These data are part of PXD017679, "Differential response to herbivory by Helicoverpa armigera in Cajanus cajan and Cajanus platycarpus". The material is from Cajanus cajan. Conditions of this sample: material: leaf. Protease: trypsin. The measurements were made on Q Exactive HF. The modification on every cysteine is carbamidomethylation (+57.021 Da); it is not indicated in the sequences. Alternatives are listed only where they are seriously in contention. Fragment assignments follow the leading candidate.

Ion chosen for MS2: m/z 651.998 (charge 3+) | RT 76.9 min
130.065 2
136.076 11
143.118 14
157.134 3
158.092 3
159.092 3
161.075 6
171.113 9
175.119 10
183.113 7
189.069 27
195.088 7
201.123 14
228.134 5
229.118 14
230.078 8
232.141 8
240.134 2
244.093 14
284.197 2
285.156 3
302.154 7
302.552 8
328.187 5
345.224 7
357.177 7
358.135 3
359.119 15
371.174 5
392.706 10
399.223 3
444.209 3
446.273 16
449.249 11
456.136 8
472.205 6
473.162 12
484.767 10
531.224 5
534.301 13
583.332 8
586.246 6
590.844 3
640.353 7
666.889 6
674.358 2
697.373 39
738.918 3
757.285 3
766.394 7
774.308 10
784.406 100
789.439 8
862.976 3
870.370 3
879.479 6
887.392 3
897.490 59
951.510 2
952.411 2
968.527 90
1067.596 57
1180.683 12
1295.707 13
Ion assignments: 175.119 [y1], 232.141 [y2], 345.224 [y3], 446.273 [y4], 583.332 [y5], 640.353 [y6], 697.373 [y7], 784.406 [y8], 392.706 [y8++], 897.490 [y9], 449.249 [y9++], 968.527 [y10], 484.767 [y10++], 1067.596 [y11], 534.301 [y11++], 1180.683 [y12], 590.844 [y12++], 1295.707 [y13], 189.069 [b2], 302.154 [b3], 531.224 [b5], 774.308 [b7], 887.392 [b8], 158.092 [y1-NH3], 766.394 [y8-H2O], 879.479 [y9-H2O], 757.285 [b7-NH3], 870.370 [b8-NH3], 161.075 [a2], 143.118 [int GL-CO], 171.113 [int GL], 183.113 [int LS-H2O], 195.088 [int GH], 201.123 [int LS], 228.134 [int LN], 229.118 [int DI], 230.078 [int ND], 244.093 [int DQ], 284.197 [int IVA], 285.156 [int GLN], 328.187 [int DIV], 357.177 [int QDI], 358.135 [int NDQ], 359.119 [int DQD], 399.223 [int DIVA], 472.205 [int DQDI], 473.162 [int NDQD]
Best hit: MGLNDQDIVALSGGHTLGR
How sure: 99%
Modifications: none
Elemental formula: C81H136N26O28S
Calculated mass: 1952.9738 Da
Bonds covered: 16 of 18
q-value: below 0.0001
Taxon: Cajanus cajan
Neutral mass: 1952.972 Da